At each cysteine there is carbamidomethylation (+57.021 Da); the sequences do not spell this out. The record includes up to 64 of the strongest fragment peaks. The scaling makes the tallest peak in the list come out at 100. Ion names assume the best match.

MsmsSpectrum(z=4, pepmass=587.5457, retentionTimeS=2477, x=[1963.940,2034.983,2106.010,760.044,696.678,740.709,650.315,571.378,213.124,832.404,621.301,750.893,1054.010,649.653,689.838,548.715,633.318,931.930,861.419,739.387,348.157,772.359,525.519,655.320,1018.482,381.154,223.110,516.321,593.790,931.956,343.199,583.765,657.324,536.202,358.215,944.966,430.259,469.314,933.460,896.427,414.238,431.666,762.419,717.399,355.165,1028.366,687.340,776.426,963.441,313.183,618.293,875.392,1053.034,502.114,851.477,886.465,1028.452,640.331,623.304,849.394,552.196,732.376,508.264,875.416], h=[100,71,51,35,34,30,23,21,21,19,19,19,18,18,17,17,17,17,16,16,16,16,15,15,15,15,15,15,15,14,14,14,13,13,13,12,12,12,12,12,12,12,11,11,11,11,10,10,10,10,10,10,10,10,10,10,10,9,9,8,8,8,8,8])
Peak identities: 776.426: y7; 896.427: y15^2+; 931.956: y16^2+ +A; 1963.940: y17 +T; 655.320: y17^3+; 2034.983: y18 +A; 2106.010: y19 +A; 313.183: b4; 886.465: y8-H2O; 381.154: internal QHN(deam)
Candidates:
1. AGLAATAESYKQHN(deam)QDLINSSK: speculative, 15%
2. AGLAATAESYKQ(deam)HNQDLINSSK: speculative, 10%
The site of the modification is ambiguous.
Observed mass: 2346.154 Da

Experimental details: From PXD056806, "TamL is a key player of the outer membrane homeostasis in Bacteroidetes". Origin (species): Flavobacterium johnsoniae. Digested with trypsin. The mass spectrometer used for acquisition was timsTOF Pro.